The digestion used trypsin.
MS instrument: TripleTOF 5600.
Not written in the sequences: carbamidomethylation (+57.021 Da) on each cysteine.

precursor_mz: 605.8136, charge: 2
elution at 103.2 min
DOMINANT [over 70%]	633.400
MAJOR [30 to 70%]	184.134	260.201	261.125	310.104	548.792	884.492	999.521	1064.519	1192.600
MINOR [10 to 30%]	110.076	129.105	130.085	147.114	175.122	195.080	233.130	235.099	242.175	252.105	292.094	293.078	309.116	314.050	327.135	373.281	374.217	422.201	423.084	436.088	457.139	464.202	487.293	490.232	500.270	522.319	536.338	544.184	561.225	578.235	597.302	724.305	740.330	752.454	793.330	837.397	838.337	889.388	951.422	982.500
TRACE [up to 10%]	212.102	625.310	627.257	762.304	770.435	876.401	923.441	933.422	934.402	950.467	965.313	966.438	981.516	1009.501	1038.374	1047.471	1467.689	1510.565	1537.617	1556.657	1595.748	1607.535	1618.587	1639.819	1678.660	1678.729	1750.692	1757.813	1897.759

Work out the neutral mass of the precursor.
The value is 1209.613 Da, the product of (m/z − 1.00728) and 2.

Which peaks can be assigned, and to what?
y1-17 = 130.085; y1 = 147.114; b2-17 = 195.080; b2 = 212.102; int(PY-28) = 233.130; y2 = 260.201; int(PY) = 261.125; b3-18 = 309.116; b3-17 = 310.104; b3 = 327.135; y3 = 373.281; int(PYLL) = 487.293; y8^2 = 500.270; y4 = 536.338; y9^2 = 548.792; b5 = 578.235; precursor-17^2 = 597.302; y5 = 633.400; int(PDNHPY) = 724.305; b7 = 838.337; y7 = 884.492; a8 = 923.441; b8-18 = 933.422; b8-17 = 934.402; b8 = 951.422; y8-18 = 981.516; y8-17 = 982.500; y8 = 999.521; b9-17 = 1047.471; b9 = 1064.519

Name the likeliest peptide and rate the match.
NPDNHPYLLK
Estimated probability: 0.99